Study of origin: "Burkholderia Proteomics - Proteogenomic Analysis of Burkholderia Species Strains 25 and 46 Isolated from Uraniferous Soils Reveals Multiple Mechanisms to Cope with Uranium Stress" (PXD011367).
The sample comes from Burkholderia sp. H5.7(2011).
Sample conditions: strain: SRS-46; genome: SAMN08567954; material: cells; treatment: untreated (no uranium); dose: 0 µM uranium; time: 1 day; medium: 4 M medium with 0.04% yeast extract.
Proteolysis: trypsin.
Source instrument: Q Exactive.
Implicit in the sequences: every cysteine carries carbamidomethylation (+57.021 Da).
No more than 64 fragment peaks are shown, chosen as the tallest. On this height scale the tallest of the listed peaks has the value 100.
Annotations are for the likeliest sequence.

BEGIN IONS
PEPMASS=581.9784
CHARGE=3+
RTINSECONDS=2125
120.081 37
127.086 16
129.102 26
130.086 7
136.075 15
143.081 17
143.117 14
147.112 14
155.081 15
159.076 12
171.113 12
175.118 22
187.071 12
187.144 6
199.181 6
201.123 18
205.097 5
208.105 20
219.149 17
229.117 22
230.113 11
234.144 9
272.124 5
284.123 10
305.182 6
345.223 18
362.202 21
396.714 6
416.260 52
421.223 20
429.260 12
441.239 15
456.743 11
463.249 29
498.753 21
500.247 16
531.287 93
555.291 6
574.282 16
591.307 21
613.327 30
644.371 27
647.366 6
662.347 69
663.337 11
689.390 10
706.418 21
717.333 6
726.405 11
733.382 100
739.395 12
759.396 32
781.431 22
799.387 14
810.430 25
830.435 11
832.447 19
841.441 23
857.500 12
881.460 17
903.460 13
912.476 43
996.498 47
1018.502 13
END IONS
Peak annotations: y1-H2O 129.102, y1-NH3 130.086, y1 147.112, TGA internal 230.113, y2 234.144, y3 305.182, y4 362.202, b7 2+ 421.223, b8 2+ 456.743, y5 463.249, b4 500.247, y6-NH3 574.282, y6 591.307, b5 613.327, y7 662.347, b6 726.405, y8 733.382, y9 832.447, b7 841.441, b8 912.476, y11 1018.502
Plausible peptides:
1. NKQELIDAVAAQTGASK (99%)
Monoisotopic mass: 1742.9163 Da
Matched intensity: 39%
Backbone bonds with an ion: 13 of 16
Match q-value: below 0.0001
Precursor neutral mass: 1742.913 Da
Order not shown by the fragments: N1-E4